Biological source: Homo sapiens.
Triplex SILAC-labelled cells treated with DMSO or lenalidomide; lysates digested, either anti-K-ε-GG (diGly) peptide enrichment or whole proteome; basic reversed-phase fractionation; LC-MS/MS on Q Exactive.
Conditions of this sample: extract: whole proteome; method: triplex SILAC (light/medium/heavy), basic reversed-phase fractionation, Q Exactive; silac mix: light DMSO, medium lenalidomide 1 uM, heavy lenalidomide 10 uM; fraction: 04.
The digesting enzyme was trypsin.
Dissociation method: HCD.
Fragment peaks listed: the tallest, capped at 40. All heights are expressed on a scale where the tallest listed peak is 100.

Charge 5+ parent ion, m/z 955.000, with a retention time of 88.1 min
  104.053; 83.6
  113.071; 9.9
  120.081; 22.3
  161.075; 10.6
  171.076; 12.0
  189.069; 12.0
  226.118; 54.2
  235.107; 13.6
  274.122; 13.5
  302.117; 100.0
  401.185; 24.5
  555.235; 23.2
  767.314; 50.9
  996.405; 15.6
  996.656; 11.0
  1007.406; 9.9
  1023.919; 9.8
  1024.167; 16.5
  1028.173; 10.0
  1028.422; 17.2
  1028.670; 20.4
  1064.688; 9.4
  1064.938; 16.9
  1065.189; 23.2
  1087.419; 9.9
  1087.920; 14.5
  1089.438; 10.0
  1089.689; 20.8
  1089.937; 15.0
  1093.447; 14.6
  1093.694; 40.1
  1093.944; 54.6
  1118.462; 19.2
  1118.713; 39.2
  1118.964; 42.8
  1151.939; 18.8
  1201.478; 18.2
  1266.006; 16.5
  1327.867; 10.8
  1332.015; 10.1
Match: (ac)-AGMVDFQDEEQVKSFLENMEVEC(cam)NYHC(cam)YHEKDPDGC(cam)YR
Estimated probability: 90%
Mods: acetylation on the N-terminus, carbamidomethylation on C23, carbamidomethylation on C27 and carbamidomethylation on C36
Molecular formula: C202H292N54O71S5
Theoretical neutral mass: 4769.9502 Da
Intensity explained: 48%
Protein match: Cytochrome c oxidase assembly factor 7 (COA7, Q96BR5)
Protein positions: 2-39
Order not shown by the fragments: A1-G2, D5-M19, N24-D32, P33-D34, G35-R38
Peak labels:
104.053 → imm(M)
120.081 → imm(F)
161.075 → int. GM-CO
171.076 → b2
189.069 → int. GM
235.107 → int. SF
274.122 → a3
302.117 → b3
401.185 → b4
555.235 → y4
767.314 → y6
1007.406 → y15^2+
1087.419 → y16^2+
1087.920 → y16^2+ isotope
1151.939 → y17^2+
1201.478 → y18^2+
1266.006 → y19^2+